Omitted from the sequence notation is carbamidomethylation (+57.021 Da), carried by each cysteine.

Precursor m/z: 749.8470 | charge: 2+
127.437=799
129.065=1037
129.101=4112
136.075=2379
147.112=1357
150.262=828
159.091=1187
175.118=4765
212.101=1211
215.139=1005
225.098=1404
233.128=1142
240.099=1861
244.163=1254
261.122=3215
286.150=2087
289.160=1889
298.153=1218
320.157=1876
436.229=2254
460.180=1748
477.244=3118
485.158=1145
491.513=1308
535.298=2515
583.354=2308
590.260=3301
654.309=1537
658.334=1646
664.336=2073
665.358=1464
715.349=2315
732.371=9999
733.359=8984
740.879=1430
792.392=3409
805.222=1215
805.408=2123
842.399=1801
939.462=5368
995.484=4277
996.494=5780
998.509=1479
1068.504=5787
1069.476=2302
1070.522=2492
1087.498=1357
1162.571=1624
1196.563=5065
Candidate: SSQQEFQEVFNR (prob. 99%)
PTMs: none; Matched intensity: 26%; Backbone bonds with an ion: 9 of 11; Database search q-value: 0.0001; Observed mass: 1497.679 Da
Annotated peaks:
175.12 → y1
289.16 → y2
436.23 → y3
535.30 → y4
664.34 → y5
792.39 → y6
939.46 → y7
1068.50 → y8
1196.56 → y9

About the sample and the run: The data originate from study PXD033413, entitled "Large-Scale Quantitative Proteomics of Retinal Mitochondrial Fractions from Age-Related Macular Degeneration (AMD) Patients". This sample is of Homo sapiens origin. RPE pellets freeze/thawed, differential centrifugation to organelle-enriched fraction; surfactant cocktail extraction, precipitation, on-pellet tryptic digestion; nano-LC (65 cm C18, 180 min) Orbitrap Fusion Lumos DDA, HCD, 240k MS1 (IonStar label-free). enzyme=trypsin. Acquisition instrument: Orbitrap Fusion Lumos.